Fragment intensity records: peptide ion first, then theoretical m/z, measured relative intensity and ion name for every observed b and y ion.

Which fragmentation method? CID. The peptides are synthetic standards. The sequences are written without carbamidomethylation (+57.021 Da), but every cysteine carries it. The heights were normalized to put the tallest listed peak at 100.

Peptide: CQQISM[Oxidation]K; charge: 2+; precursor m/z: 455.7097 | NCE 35
147.113 7 y1
247.636 9 y4++
289.096 41 b2
294.148 11 y2
311.665 3 y5++
375.694 11 y6++
381.180 100 y3
417.155 34 b3
494.264 38 y4
530.239 33 b4
617.271 13 b5
622.323 71 y5
750.381 5 y6
764.307 11 b6

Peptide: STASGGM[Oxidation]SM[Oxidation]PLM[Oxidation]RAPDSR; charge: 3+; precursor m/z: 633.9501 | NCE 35
189.087 2 b2
260.124 2 b3
262.151 25 y2
347.156 5 b4
351.188 2 y6++
404.178 1 b5
424.706 3 y7++
474.231 3 y4
529.774 27 y9++
545.268 2 y5
603.292 10 y10++
608.234 4 b7
646.808 17 y11++
678.291 2 b13++
695.266 2 b8
713.810 7 b14++
720.326 13 y12++
748.836 44 y13++
777.347 98 y14++
819.850 41 b16++
820.863 100 y15++
842.302 3 b9
848.404 4 y7
856.382 75 y16++

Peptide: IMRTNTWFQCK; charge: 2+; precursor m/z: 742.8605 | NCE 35
245.132 1 b2
307.143 49 y2
401.233 14 b3
435.202 13 y3
452.229 4 b7++
492.224 3 y7++
502.281 6 b4
525.763 3 b8++
542.748 4 y8++
582.270 63 y4
589.792 7 b9++
616.324 18 b5
620.798 13 y9++
669.808 24 b10++
686.318 38 y10++
717.371 31 b6
768.350 30 y5
869.397 14 y6
903.451 77 b7
983.440 8 y7
1050.519 79 b8
1084.488 17 y8
1178.578 100 b9
1240.589 7 y9
1338.608 23 b10

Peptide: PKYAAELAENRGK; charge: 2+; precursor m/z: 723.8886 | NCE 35
226.155 20 b2
360.235 5 y3
389.218 29 b3
458.746 2 y8++
460.255 21 b4
474.278 54 y4
494.265 5 y9++
529.783 6 y10++
531.293 27 b5
603.321 45 y5
611.315 57 y11++
622.325 19 b11++
650.836 25 b12++
660.335 100 b6
674.358 83 y6
675.362 79 y12++
773.419 50 b7
787.442 77 y7
844.456 32 b8
916.485 65 y8
973.499 42 b9
987.522 67 y9
1058.559 65 y10
1087.542 5 b10
1221.622 78 y11
1243.643 8 b11
1300.664 1 b12

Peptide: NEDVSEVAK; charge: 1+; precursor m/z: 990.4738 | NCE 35
317.218 13 y3
359.120 20 b3
446.261 11 y4
458.188 27 b4
533.293 49 y5
545.220 7 b5
632.361 100 y6
674.263 40 b6
747.388 62 y7
773.331 68 b7
844.368 38 b8
876.431 10 y8

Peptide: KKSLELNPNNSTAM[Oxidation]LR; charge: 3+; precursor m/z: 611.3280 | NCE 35
257.197 1 b2
288.203 12 y2
404.703 2 y7++
407.245 3 b7++
435.238 4 y3
455.771 4 b8++
457.313 3 b4
461.724 2 y8++
506.276 21 y4
510.251 100 y9++
512.793 24 b9++
567.272 14 y10++
569.814 29 b10++
586.356 5 b5
607.323 2 y5
623.814 2 y11++
663.854 11 b12++
688.335 1 y12++
694.355 31 y6
699.440 14 b6
744.877 3 y13++
772.891 5 b14++
788.393 1 y14++
808.398 28 y7
813.483 58 b7
829.433 4 b15++
852.441 7 y15++
922.441 4 y8
1019.494 8 y9
1024.579 3 b9